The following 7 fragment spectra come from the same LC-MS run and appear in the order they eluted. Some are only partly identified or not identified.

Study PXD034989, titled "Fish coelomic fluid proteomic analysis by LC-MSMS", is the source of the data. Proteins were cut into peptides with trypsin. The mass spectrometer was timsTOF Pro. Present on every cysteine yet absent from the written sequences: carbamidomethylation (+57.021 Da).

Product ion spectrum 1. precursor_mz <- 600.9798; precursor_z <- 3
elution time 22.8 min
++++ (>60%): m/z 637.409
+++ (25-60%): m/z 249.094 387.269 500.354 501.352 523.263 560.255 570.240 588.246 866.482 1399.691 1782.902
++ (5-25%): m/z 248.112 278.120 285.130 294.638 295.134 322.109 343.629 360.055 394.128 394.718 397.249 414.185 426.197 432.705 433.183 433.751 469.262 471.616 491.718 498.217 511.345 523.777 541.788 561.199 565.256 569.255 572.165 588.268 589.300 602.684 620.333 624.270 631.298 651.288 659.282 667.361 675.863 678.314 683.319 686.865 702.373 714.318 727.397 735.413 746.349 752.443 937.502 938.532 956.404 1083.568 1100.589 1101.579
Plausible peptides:
* (pyro)-QHTTHLYANDHLIVR (prob. 0.99)
Modified residues: cyclisation to pyroglutamate on the N-terminus | Calculated mass: 1799.9067 Da
Annotation:
ion	m/z
b2	249.094
y3	387.269
b7^2	432.705
b4-H2O	433.183
y7^2	433.751
y8^2	469.262
y4	500.354
y9-H2O^2	541.788
a5	560.255
b5-H2O	570.240
b5	588.246
y5	637.409
b11^2	651.288
y11-NH3^2	667.361
y11^2	675.863
b6-H2O	683.319
y6-NH3	735.413
y6	752.443
y7	866.482
y9-NH3	1083.568
y9	1100.589

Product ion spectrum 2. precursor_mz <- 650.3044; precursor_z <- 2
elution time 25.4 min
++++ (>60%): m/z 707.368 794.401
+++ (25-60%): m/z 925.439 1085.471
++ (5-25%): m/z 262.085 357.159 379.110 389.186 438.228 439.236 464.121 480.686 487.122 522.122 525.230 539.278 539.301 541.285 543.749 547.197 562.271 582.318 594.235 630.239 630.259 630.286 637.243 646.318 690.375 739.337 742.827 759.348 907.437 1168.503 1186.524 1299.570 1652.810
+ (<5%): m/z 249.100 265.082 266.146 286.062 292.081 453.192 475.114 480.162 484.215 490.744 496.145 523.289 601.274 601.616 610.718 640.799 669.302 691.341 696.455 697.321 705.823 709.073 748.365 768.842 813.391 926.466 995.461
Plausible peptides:
* ITCMSPATYQK (prob. 0.99)
Modified residues: only the fixed ones | Calculated mass: 1298.5999 Da
Annotation:
ion	m/z
int. TC	262.085
b3-H2O	357.159
int. CMS	379.110
y7-NH3^2	389.186
y3	438.228
y4	539.278
y6	707.368
y7	794.401
y8-H2O	907.437
y8	925.439
y9	1085.471
y10-H2O	1168.503
y10	1186.524

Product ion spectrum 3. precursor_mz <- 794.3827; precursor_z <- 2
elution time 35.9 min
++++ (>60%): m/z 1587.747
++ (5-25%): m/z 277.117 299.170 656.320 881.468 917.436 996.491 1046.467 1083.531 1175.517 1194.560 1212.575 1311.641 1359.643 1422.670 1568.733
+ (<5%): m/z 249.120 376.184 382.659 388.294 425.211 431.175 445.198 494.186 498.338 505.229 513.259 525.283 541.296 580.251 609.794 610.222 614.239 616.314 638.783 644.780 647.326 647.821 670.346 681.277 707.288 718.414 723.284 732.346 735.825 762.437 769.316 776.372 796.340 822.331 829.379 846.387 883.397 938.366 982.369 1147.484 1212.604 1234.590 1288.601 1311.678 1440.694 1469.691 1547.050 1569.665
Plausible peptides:
* FEVESDYSDQIKK (prob. 0.99)
Modified residues: none | Calculated mass: 1586.7464 Da
Annotation:
ion	m/z
a2	249.120
b2	277.117
b3	376.184
y3	388.294
int. VESD	431.175
int. YSDQ	494.186
y4-H2O	498.338
b4	505.229
y11-H2O^2	647.326
y11-NH3^2	647.821
y11^2	656.320
b6	707.288
y6	718.414
y7	881.468
y8	996.491
y9	1083.531
y10-H2O	1194.560
y10	1212.575
y11	1311.641
y12-H2O	1422.670
y12	1440.694
precursor	1587.747
Further peaks fit a co-eluting peptide: VQALEEANNDLENK, 2+, precursor 793.89. Ions: b3 299.170, b5 541.296, y6 732.346, y8 917.436, y9 1046.467, y10 1175.517, y11 1288.601, y12 1359.643

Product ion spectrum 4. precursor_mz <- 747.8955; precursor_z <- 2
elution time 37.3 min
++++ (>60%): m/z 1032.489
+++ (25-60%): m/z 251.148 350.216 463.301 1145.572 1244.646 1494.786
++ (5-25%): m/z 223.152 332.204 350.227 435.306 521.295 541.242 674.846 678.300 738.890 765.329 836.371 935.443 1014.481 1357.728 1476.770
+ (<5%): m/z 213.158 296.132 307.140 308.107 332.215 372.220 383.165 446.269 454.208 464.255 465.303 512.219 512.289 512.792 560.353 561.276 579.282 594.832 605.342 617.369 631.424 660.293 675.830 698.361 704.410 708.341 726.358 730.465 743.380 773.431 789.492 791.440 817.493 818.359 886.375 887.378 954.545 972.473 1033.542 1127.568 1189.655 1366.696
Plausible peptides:
* HLVLPVASHSFCK (prob. 0.99)
Modified residues: only the fixed ones | Calculated mass: 1493.7813 Da
Annotation:
ion	m/z
int. LV	213.158
a2	223.152
b2	251.148
int. ASH	296.132
y2	307.140
int. FC	308.107
b3-H2O	332.204
b3	350.216
y6^2	383.165
a4	435.306
y3	454.208
b4	463.301
b10-H2O^2	512.289
b10-H2O^2 isotope	512.792
b10^2	521.295
y4	541.242
b5	560.353
int. PVASHS	579.282
b11^2	594.832
y5-H2O	660.293
b12^2	674.846
y5	678.300
b7	730.465
precursor-H2O^2	738.890
y6	765.329
a8	789.492
b8	817.493
y7-H2O	818.359
y7	836.371
y8	935.443
b9	954.545
y9-H2O	1014.481
y9	1032.489
y10-H2O	1127.568
y10	1145.572
y11	1244.646
y12	1357.728
precursor	1494.786

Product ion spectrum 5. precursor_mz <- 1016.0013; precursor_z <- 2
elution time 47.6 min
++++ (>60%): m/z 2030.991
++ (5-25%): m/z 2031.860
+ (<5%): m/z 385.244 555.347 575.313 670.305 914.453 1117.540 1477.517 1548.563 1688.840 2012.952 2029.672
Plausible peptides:
* VNEGSTVNLPCERPPFSK (prob. 0.60)
Annotation:
ion	m/z
y5	575.313
b7-NH3	670.305
b9	914.453
y9	1117.540
y15	1688.840
precursor	2030.991
Further peaks fit a co-eluting peptide: IVATVAPCCSGDM(ox)VTCM(ox)K, 2+, precursor 1016.43. Ions: b4 385.244, b6 555.347, y12 1477.517, y13 1548.563

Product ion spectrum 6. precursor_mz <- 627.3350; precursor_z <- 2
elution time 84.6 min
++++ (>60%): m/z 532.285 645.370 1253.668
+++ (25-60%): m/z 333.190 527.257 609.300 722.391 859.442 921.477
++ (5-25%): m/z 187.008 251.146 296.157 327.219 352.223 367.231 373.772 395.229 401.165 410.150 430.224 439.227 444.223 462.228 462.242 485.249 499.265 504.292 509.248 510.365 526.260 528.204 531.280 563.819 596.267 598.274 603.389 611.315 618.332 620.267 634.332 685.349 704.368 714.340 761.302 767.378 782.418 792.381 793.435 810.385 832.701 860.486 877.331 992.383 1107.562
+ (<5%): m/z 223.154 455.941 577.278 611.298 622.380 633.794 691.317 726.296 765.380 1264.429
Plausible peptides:
* (pyro)-QAIVHLFEWK (prob. 0.99)
Modified residues: cyclisation to pyroglutamate on the N-terminus | Calculated mass: 1252.6604 Da
Annotation:
ion	m/z
b3	296.157
y2	333.190
a4	367.231
b4	395.229
y6^2	430.224
y3-H2O	444.223
y3	462.228
a5	504.292
int. HLFE	527.257
b5	532.285
y4	609.300
precursor-H2O^2	618.332
b6	645.370
y5-H2O	704.368
y5	722.391
y6	859.442
b8	921.477
b9	1107.562
precursor	1253.668

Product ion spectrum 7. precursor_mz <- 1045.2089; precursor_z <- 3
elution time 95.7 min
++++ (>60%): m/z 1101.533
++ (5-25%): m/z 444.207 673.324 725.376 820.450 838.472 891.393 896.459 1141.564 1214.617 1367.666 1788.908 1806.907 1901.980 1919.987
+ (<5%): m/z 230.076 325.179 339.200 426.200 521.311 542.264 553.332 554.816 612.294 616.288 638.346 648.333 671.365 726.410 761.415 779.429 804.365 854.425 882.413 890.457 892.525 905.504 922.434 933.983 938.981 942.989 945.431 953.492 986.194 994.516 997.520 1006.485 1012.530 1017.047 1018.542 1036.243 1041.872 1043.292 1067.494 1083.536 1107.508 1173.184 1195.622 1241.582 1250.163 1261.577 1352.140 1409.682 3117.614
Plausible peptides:
* TVGDAPALLSSEPEPIQTLIPLSMPDANTR (prob. 0.90)
Modified residues: none | Calculated mass: 3132.6013 Da
Annotation:
ion	m/z
int. PIQ	339.200
b5-H2O	426.200
b5	444.207
y10-H2O^2	542.264
int. PIQTL	553.332
b7	612.294
y6	673.324
b8	725.376
y7	804.365
b9-H2O	820.450
b9	838.472
y8	891.393
b11-H2O	994.516
b11	1012.530
y10	1101.533
b12	1141.564
y11	1214.617
b14	1367.666
b18-H2O	1788.908
b18	1806.907
b19-H2O	1901.980
b19	1919.987